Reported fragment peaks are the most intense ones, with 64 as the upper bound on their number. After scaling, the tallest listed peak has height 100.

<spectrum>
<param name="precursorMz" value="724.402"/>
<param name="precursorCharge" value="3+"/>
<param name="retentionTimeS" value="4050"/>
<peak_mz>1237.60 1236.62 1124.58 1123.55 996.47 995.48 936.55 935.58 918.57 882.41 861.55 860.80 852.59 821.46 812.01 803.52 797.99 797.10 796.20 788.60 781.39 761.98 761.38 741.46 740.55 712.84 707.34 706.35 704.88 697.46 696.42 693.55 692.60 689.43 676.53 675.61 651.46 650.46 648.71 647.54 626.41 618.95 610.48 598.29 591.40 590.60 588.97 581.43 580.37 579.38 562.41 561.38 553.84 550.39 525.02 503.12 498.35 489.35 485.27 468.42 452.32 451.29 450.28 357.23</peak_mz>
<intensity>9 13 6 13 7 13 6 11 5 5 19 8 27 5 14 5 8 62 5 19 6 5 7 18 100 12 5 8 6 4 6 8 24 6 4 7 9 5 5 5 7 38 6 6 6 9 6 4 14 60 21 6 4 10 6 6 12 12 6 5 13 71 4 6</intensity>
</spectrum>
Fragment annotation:
451.29 y1
452.32 y1 iso1
489.35 b6-18^2
498.35 b6^2
525.02 y6^2
561.38 y2-18
562.41 b7^2
579.38 y2
580.37 y2 iso1
588.97 y7^2
618.95 b8^2
650.46 b3
692.60 y3
693.55 y3 iso1
740.55 b10^2
761.38 y10^2
781.39 b4
797.10 b11^2
803.52 y4-18
821.46 y4
882.41 b5
918.57 y5-17
935.58 y5
936.55 y5 iso1
995.48 b6
996.47 b6 iso1
1123.55 b7
1124.58 b7 iso1
1236.62 b8
1237.60 b8 iso1
ID: (tmtpro)-SEEMTLQINELQK(tmtpro)
Conf.: 99%
Other possibilities: none in contention
Monoisotopic mass: 2170.1801 Da | Bonds covered: 10 of 12 | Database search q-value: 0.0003 | Source protein: A-kinase anchor protein 9 (AKAP9, Q99996) | Position in protein: 714-726 | Precursor neutral mass: 2170.184 Da | Residues the ladder does not order: S1-E3

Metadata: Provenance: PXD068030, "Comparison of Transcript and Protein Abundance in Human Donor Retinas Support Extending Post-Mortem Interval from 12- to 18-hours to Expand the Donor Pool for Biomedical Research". Organism: Homo sapiens. Experimental condition: material: retina (macular punch inferior to fovea); mixed in multiplex: post-mortem interval 12 h and 18 h, 7 donors; fraction: high pH fraction 23% acetonitrile. Enzyme used for proteolysis: trypsin. Measured on Orbitrap Eclipse (CID). Fragments were measured at unit resolution, so match them within 0.5 m/z.